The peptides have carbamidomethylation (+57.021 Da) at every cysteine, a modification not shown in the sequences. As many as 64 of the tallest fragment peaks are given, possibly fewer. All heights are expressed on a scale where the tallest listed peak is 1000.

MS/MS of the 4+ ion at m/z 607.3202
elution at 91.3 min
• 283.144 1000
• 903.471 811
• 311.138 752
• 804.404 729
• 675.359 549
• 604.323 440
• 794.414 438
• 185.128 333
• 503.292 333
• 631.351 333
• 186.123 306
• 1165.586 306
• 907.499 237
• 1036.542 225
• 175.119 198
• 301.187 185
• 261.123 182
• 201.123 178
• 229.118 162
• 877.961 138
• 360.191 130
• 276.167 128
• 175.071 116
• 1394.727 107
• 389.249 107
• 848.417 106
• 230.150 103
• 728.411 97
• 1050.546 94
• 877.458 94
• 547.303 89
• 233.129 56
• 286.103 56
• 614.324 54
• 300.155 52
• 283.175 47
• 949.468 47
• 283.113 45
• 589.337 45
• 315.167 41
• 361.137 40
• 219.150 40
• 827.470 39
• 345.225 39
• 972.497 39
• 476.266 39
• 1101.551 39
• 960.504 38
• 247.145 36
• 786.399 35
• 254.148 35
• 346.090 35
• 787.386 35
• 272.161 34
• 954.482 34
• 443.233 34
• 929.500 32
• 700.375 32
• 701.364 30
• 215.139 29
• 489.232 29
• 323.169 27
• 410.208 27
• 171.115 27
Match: ALSSEGKPYVTKEELYQNLTR, confident, 99%
Chemical formula: C107H172N28O36
Monoisotopic mass: 2425.2489 Da
Mass error: +1.1 ppm
From protein: Spectrin alpha chain, non-erythrocytic 1 (Sptan1, P16546)
Protein positions: 2415-2435
Taxon: Mus musculus
Precursor neutral mass: 2425.252 Da
Stretches of unproven order: A1-L2, S4-K7, P8-V10, T11-K12
Annotated peaks:
• 283.144 1000 (?)
• 903.471 811 (?)
• 311.138 752 (?)
• 804.404 729 (?)
• 675.359 549 (?)
• 604.323 440 (?)
• 794.414 438 (y6)
• 185.128 333 (b2)
• 503.292 333 (y4)
• 631.351 333 (y5)
• 186.123 306 (y3-H2O++)
• 1165.586 306 (y9)
• 907.499 237 (y7)
• 1036.542 225 (y8)
• 175.119 198 (y1)
• 301.187 185 (?)
• 261.123 182 (?)
• 201.123 178 (?)
• 229.118 162 (?)
• 877.961 138 (y14++ M+1)
• 360.191 130 (internal PYV)
• 276.167 128 (y2)
• 175.071 116 (?)
• 1394.727 107 (y11)
• 389.249 107 (y3)
• 848.417 106 (?)
• 230.150 103 (?)
• 728.411 97 (?)
• 1050.546 94 (?)
• 877.458 94 (y14++)
• 547.303 89 (?)
• 233.129 56 (?)
• 286.103 56 (?)
• 614.324 54 (y5-NH3)
• 300.155 52 (?)
• 283.175 47 (internal GKP)
• 949.468 47 (?)
• 283.113 45 (?)
• 589.337 45 (internal PYVTK)
• 315.167 41 (internal EGK)
• 361.137 40 (internal SSEG)
• 219.150 40 (?)
• 827.470 39 (?)
• 345.225 39 (?)
• 972.497 39 (?)
• 476.266 39 (?)
• 1101.551 39 (?)
• 960.504 38 (?)
• 247.145 36 (?)
• 786.399 35 (?)
• 254.148 35 (b3-H2O)
• 346.090 35 (?)
• 787.386 35 (?)
• 272.161 34 (b3)
• 954.482 34 (?)
• 443.233 34 (?)
• 929.500 32 (?)
• 700.375 32 (?)
• 701.364 30 (?)
• 215.139 29 (?)
• 489.232 29 (?)
• 323.169 27 (?)
• 410.208 27 (?)
• 171.115 27 (?)

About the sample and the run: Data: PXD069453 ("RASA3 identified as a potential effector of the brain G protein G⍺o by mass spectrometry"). The sample analysed here came from Mus musculus. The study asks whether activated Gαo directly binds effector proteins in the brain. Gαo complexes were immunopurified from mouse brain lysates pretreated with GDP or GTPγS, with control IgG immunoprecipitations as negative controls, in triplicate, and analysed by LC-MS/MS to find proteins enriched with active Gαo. The peptides result from digestion with trypsin. What were the spectra measured on? Q Exactive Plus.